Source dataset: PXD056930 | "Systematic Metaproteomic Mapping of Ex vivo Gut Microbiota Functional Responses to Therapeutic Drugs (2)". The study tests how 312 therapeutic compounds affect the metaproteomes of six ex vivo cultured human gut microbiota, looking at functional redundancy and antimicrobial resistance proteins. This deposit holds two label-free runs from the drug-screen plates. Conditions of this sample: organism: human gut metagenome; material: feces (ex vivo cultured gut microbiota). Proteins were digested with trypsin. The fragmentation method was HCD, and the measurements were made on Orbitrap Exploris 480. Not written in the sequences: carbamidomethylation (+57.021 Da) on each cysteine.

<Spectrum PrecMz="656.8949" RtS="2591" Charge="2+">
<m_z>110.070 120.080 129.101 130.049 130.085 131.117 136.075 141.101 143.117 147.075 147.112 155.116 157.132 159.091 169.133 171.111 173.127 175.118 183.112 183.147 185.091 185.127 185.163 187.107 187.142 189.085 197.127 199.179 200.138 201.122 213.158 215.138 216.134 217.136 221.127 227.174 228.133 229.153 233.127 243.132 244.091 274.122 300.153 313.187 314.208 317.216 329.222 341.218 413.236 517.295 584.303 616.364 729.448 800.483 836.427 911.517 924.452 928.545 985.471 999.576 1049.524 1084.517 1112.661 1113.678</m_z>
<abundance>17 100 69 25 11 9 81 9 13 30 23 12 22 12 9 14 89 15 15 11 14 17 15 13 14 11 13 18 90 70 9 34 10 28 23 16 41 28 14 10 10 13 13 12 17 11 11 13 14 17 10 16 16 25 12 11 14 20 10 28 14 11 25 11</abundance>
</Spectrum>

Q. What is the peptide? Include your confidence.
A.
- TVLAQAIVAEGLK, 0.99

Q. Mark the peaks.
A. 129.101 [y1-H2O], 130.085 [y1-NH3], 147.112 [y1], 173.127 [a2], 183.112 [b2-H2O], 201.122 [b2], 300.153 [internal VAE], 313.187 [internal LAQ], 314.208 [b3], 317.216 [y3], 413.236 [internal IVAE], 517.295 [y5], 616.364 [y6], 729.448 [y7], 800.483 [y8], 911.517 [y9-NH3], 928.545 [y9], 999.576 [y10], 1112.661 [y11]